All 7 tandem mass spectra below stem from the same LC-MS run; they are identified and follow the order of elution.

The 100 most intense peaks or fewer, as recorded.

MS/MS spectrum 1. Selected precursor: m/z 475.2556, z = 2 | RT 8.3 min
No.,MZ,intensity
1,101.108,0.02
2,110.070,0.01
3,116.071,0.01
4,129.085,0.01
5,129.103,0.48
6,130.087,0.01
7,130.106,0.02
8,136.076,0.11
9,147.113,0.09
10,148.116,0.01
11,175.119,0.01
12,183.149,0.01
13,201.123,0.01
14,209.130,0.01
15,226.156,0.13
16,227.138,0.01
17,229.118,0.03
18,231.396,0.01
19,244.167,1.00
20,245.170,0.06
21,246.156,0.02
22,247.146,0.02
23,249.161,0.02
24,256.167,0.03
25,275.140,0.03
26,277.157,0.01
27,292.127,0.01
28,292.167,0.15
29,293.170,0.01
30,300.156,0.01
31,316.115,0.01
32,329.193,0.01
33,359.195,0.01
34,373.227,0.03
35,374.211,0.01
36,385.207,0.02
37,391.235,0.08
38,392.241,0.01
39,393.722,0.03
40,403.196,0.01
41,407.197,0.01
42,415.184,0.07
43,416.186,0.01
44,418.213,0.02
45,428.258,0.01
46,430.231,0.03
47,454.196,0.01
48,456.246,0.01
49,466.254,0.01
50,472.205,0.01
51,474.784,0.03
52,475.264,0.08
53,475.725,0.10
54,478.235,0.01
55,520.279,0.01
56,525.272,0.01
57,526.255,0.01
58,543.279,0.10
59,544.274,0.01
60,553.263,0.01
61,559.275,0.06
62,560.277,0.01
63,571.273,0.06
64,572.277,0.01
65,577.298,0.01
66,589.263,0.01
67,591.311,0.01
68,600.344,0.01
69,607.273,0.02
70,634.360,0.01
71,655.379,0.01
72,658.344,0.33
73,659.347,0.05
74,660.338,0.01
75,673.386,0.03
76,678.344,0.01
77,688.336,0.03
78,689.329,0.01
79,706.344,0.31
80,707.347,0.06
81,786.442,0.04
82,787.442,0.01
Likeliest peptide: YKVEADPK, very strong
Matched peaks:
mz,ion
101.11,immonium K
129.10,y1-H2O+
130.09,y1-NH3+
130.11,y1-H2O+ 13C
136.08,immonium Y
147.11,y1+
148.12,y1+ 13C
201.12,internal-VE-CO
226.16,y2-H2O+
227.14,y2-NH3+
229.12,internal-VE
244.17,y2+
245.17,y2+ 13C
275.14,b2-NH3+
292.17,b2+
293.17,b2+ 13C
300.16,internal-VEA
316.12,internal-EAD
359.20,y3+
373.23,b3-H2O+
374.21,b3-NH3+
385.21,y7-NH3++
391.24,b3+
392.24,b3+ 13C
393.72,y7++
415.18,internal-VEAD
416.19,internal-VEAD 13C
430.23,y4+
466.25,p-H2O++
520.28,b4+
559.28,y5+
560.28,y5+ 13C
591.31,b5+
658.34,y6+
659.35,y6+ 13C
678.34,a6+
688.34,b6-H2O+
706.34,b6+
707.35,b6+ 13C
786.44,y7+
787.44,y7+ 13C

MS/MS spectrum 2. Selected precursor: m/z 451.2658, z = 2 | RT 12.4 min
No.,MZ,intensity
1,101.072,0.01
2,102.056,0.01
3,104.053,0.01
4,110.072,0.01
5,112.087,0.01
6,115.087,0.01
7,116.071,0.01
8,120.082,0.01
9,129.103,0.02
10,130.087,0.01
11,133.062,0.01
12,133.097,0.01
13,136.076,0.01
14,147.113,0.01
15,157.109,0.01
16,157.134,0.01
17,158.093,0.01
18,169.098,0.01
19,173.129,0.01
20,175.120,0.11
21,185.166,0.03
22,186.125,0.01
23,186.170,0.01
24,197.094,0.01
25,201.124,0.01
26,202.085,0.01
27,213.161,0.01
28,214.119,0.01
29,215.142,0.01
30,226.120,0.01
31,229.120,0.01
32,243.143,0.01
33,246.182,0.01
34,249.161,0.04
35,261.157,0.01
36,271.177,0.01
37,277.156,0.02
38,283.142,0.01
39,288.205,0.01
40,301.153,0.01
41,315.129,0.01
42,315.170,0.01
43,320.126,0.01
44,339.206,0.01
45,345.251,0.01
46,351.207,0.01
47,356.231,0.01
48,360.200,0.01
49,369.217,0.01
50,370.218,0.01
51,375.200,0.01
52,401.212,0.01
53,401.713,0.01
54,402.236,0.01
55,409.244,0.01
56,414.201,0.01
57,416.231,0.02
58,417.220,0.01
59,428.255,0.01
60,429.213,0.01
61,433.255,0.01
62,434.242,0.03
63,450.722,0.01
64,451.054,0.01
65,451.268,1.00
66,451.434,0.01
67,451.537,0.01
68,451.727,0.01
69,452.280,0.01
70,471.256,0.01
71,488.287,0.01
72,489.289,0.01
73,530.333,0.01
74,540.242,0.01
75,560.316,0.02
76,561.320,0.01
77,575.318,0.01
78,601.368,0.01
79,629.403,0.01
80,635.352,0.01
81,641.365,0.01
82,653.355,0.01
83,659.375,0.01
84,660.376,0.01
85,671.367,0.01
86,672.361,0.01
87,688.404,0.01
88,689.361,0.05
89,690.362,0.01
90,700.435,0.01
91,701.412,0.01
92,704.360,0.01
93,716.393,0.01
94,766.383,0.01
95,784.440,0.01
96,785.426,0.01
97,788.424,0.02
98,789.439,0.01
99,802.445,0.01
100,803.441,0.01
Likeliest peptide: VNSILNKN, strong
Matched peaks:
mz,ion
133.06,y1+
186.13,a2+
197.09,b2-NH3+
214.12,b2+
261.16,y2+
283.14,b3-H2O+
301.15,b3+
375.20,y3+
471.26,y4-NH3+
488.29,y4+
489.29,y4+ 13C
601.37,y5+
641.37,b6+
688.40,y6+
784.44,y7-H2O+
785.43,y7-NH3+
802.45,y7+

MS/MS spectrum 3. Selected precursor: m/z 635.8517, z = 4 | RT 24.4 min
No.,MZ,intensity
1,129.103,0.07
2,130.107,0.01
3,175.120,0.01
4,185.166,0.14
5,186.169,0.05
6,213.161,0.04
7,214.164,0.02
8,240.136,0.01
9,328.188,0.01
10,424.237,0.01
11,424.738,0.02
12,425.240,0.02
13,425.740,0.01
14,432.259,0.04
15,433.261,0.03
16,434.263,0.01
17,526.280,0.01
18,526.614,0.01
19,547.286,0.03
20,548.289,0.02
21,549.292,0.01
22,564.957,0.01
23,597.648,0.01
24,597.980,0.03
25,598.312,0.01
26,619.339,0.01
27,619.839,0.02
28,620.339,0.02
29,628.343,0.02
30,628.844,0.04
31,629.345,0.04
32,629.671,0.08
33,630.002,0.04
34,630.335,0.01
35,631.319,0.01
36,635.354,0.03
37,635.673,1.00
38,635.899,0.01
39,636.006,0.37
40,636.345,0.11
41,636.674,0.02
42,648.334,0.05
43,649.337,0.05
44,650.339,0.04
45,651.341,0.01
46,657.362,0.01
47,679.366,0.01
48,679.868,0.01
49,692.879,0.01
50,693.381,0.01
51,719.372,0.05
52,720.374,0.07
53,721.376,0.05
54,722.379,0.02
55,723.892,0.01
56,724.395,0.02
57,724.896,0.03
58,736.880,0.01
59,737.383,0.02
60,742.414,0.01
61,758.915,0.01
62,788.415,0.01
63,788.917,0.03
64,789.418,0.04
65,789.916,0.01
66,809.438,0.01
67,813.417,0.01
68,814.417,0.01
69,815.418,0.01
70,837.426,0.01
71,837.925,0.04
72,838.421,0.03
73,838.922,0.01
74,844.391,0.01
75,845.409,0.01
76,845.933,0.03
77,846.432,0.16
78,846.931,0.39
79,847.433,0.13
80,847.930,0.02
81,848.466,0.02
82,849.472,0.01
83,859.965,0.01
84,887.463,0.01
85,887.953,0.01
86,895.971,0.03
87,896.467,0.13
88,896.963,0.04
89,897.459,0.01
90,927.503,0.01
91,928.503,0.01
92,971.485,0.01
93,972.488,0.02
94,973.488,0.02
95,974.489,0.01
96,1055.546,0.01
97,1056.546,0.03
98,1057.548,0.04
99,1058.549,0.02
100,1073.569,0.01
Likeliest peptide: ALEKMGVTQVVAGSPIGPNKDTSIK, strong
Matched peaks:
mz,ion
129.10,y1-H2O+
130.11,y1-H2O+ 13C
619.84,y12-H2O++
620.34,y12-H2O++ 13C
628.84,y12++
629.35,y12++ 13C
657.36,y13++
692.88,y14++
693.38,y14++ 13C
742.41,y15++
788.42,y7-NH3+
813.42,b8-NH3+
859.97,b18-NH3++
Looks chimeric with: LVDEARELEKATDAVSR, 3+, precursor 634.67. Ions: y1+ 175.12, b2+ 213.16, b3+ 328.19, y4+ 432.26, y5+ 547.29, y6+ 648.33, y7+ 719.37, b9+ 1055.55

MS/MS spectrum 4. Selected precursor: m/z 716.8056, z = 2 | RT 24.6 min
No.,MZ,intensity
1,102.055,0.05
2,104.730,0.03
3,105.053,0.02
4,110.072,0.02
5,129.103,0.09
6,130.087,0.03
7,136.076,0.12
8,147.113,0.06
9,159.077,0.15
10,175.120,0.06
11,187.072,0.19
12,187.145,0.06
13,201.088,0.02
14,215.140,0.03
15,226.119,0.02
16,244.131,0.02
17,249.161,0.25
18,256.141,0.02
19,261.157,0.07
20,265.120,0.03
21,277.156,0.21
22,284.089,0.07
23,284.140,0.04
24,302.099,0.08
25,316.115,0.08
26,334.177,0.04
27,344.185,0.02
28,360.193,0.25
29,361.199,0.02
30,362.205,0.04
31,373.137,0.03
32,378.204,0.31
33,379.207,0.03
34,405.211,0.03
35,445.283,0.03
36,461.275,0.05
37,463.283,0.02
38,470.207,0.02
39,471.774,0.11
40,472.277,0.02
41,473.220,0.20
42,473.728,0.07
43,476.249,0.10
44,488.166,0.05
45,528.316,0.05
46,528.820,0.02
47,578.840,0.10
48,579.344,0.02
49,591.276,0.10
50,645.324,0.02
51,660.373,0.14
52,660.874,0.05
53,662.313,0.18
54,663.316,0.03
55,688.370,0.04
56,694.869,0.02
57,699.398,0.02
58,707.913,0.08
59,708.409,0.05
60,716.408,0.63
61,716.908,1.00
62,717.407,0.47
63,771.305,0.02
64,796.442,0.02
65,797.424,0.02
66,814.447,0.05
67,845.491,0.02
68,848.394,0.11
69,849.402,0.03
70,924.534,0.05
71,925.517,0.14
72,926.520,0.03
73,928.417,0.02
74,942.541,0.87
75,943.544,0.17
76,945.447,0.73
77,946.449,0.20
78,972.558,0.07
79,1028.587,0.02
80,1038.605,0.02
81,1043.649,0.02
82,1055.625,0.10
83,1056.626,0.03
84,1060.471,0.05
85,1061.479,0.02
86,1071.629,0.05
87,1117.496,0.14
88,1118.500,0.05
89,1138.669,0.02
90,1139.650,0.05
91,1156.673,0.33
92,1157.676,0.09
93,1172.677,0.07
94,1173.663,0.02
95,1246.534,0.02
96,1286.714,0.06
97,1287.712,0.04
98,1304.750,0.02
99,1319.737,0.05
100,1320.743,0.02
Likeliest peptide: DAEGDPWADATER, very strong
Matched peaks:
mz,ion
102.06,immonium E
159.08,a2+
175.12,y1+
187.07,b2+
284.09,internal-EGD-H2O
302.10,internal-EGD
316.12,b3+
373.14,b4+
405.21,y3+
470.21,internal-DPWA
476.25,y4+
488.17,b5+
591.28,y5+
662.31,y6+
663.32,y6+ 13C
771.31,b7+
848.39,y7+
849.40,y7+ 13C
928.42,y8-NH3+
945.45,y8+
946.45,y8+ 13C
1060.47,y9+
1061.48,y9+ 13C
1117.50,y10+
1118.50,y10+ 13C
1246.53,y11+
Looks chimeric with: IYTIPLRDVTNK, 2+, precursor 716.92. Ions: y1+ 147.11, y2+ 261.16, b2+ 277.16, y3+ 362.21, b3+ 378.20, y4+ 461.28, y7+ 845.49, y8+ 942.54, b8+ 972.56, y9+ 1055.63, b9+ 1071.63, y10+ 1156.67, b10+ 1172.68, b11+ 1286.71, y11+ 1319.74

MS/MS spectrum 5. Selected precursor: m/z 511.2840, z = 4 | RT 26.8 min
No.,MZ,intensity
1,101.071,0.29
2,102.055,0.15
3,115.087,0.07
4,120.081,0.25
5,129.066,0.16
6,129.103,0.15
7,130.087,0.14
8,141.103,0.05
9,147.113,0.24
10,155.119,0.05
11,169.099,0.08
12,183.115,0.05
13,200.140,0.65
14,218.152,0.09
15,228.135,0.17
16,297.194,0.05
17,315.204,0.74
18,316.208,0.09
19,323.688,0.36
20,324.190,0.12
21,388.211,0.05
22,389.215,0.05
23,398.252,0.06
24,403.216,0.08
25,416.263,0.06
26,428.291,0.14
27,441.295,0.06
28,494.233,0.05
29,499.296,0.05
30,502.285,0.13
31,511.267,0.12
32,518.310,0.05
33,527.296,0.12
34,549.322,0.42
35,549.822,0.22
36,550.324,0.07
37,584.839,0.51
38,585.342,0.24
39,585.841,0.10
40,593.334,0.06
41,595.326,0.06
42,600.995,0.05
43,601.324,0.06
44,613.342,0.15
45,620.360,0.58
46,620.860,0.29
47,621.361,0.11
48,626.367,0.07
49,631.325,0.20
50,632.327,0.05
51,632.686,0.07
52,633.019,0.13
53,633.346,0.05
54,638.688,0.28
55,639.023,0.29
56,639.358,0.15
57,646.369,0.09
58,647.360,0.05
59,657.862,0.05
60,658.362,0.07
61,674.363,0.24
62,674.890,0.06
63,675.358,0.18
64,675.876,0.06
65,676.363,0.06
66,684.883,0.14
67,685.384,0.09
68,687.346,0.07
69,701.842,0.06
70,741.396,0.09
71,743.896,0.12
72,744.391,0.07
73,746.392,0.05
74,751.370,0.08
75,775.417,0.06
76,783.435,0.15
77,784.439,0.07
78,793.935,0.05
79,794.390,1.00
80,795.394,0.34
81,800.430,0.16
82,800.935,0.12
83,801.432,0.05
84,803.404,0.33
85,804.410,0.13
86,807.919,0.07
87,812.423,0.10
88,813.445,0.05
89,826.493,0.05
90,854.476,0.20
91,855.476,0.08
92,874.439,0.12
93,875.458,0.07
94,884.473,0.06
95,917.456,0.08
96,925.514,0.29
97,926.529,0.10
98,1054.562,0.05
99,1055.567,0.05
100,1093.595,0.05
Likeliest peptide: GALREFEAAGERDVILPAK, very strong
Matched peaks:
mz,ion
101.07,a2+
102.06,immonium E
120.08,immonium F
129.07,b2+
129.10,y1-H2O+
130.09,y1-NH3+
141.10,internal-PA-CO
147.11,y1+
169.10,internal-PA
200.14,y2-H2O+
218.15,y2+
297.19,y3-H2O+
315.20,y3+
316.21,y3+ 13C
398.25,b4+
428.29,y4+
527.30,b5+
549.32,y10++
549.82,y10++ 13C
550.32,y10++ 13C2
584.84,y11++
585.34,y11++ 13C
585.84,y11++ 13C2
601.00,y16+++
601.32,y16+++ 13C
620.36,y12++
620.86,y12++ 13C
621.36,y12++ 13C2
638.69,y17+++
639.02,y17+++ 13C
639.36,y17+++ 13C2
646.37,a6+
674.36,b6+
675.88,y13-H2O++
684.88,y13++
685.38,y13++ 13C
701.84,b13++
751.37,b14++
775.42,a7+
803.40,b7+
804.41,b7+ 13C
807.92,b15++
874.44,b8+

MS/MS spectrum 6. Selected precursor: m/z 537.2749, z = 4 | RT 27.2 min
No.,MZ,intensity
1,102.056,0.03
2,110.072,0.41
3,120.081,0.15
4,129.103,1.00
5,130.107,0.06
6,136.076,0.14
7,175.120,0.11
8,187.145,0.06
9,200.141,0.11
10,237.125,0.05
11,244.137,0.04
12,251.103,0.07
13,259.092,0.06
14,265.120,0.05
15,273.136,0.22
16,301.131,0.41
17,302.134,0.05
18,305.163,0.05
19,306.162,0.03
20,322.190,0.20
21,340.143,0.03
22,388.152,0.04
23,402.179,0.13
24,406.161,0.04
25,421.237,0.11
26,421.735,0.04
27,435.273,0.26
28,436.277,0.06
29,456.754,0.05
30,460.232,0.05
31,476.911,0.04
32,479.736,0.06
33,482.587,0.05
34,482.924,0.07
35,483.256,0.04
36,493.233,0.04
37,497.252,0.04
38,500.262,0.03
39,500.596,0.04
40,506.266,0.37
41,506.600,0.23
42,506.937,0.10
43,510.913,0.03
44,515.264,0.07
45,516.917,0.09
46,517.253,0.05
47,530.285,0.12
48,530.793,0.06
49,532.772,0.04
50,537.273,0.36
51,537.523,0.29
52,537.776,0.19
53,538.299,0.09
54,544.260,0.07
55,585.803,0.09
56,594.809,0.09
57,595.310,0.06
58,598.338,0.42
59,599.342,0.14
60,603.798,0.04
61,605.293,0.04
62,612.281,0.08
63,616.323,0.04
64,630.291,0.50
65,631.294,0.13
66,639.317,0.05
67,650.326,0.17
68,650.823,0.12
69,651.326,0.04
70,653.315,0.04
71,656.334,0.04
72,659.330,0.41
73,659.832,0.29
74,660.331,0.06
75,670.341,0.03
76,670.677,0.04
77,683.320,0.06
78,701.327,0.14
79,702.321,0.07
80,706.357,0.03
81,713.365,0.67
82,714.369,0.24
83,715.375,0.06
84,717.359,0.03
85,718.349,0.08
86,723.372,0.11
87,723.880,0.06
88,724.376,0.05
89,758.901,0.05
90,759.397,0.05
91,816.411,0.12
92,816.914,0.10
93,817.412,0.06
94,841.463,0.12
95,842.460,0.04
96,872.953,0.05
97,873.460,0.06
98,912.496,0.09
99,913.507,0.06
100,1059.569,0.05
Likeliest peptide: HYTIDAKEEFAKDYIFR, very strong
Matched peaks:
mz,ion
102.06,immonium E
110.07,immonium H
120.08,immonium F
136.08,immonium Y
175.12,y1+
200.14,internal-AK
237.13,internal-YT-CO
259.09,internal-EE
265.12,internal-YT
273.14,a2+
301.13,b2+
302.13,b2+ 13C
305.16,y2-NH3+
322.19,y2+
388.15,internal-EEF-H2O
402.18,b3+
406.16,internal-EEF
421.24,y6++
421.74,y6++ 13C
435.27,y3+
436.28,y3+ 13C
456.75,y7++
479.74,b8++
482.59,y11+++
482.92,y11+++ 13C
483.26,y11+++ 13C2
493.23,internal-YTID
497.25,b4-H2O+
506.27,y12+++
506.60,y12+++ 13C
506.94,y12+++ 13C2
515.26,b4+
516.92,b13+++
517.25,b13+++ 13C
530.29,y8++
532.77,p-H2O++++
537.27,p++++
537.52,p++++ 13C
537.78,p++++ 13C2
544.26,b9++
585.80,y9-H2O++
594.81,y9++
595.31,y9++ 13C
598.34,y4+
599.34,y4+ 13C
612.28,b5-H2O+
630.29,b5+
631.29,b5+ 13C
650.33,y10-H2O++
650.82,y10-H2O++ 13C
651.33,y10-H2O++ 13C2
653.32,b11++
659.33,y10++
659.83,y10++ 13C
660.33,y10++ 13C2
670.34,y16+++
670.68,y16+++ 13C
683.32,b6-H2O+
701.33,b6+
713.37,y5+
714.37,y5+ 13C
715.38,y5+ 13C2
717.36,b12++
723.37,y11++
723.88,y11++ 13C
724.38,y11++ 13C2
758.90,y12++
759.40,y12++ 13C
816.41,y13++
816.91,y13++ 13C
817.41,y13++ 13C2
841.46,y6+
842.46,y6+ 13C
872.95,y14++
873.46,y14++ 13C
912.50,y7+
913.51,y7+ 13C
1059.57,y8+

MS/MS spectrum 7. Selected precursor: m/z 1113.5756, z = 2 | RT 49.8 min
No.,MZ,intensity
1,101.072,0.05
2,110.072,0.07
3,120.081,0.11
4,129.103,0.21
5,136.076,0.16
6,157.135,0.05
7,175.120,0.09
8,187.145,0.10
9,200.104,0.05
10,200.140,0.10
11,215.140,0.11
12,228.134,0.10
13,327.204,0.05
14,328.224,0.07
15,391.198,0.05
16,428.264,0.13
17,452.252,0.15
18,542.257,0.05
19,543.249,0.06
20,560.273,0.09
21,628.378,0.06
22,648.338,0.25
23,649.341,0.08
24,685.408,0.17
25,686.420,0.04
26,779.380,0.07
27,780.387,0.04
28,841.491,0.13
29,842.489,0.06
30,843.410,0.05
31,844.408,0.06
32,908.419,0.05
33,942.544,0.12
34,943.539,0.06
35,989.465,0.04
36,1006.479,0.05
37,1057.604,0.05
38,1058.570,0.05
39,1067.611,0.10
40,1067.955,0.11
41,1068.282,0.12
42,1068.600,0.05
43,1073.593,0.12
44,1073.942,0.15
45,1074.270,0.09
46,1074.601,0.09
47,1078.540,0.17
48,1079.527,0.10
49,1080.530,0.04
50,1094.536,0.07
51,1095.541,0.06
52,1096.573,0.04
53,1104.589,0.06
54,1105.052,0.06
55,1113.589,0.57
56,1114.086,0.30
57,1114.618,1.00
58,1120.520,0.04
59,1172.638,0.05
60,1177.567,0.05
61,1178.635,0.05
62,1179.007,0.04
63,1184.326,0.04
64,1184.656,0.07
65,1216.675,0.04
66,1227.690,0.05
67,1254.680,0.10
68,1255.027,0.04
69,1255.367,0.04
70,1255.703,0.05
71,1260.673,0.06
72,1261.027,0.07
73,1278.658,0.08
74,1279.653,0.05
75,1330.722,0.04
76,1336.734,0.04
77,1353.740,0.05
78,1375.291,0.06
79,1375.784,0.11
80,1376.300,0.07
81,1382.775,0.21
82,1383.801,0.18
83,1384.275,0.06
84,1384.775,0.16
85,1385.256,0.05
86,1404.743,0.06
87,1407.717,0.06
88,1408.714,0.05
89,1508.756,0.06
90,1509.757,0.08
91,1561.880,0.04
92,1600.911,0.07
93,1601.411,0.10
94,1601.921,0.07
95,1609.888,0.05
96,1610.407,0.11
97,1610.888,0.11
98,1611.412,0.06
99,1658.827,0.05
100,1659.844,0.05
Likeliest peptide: TILYNLTESIGLEMPGEFAK, strong
Matched peaks:
mz,ion
120.08,immonium F
129.10,y1-H2O+
136.08,immonium Y
187.15,a2+
200.14,y2-H2O+
215.14,b2+
328.22,b3+
648.34,y6+
649.34,y6+ 13C
779.38,y7+
780.39,y7+ 13C
908.42,y8+
1078.54,y10+
1104.59,p-H2O++
1105.05,p-NH3++
1278.66,y12+
1279.65,y12+ 13C
1407.72,y13+
1408.71,y13+ 13C
1508.76,y14+
1509.76,y14+ 13C
1658.83,b15-NH3+

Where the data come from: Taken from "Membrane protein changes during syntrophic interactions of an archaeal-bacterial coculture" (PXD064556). Species in the dataset: Nitratidesulfovibrio vulgaris str. Hildenborough and Methanococcus maripaludis S2. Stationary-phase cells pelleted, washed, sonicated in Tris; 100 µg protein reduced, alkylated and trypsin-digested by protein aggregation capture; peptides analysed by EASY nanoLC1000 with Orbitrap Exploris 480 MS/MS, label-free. The peptides result from digestion with trypsin. MS/MS on Orbitrap Exploris 480, fragmentation by HCD.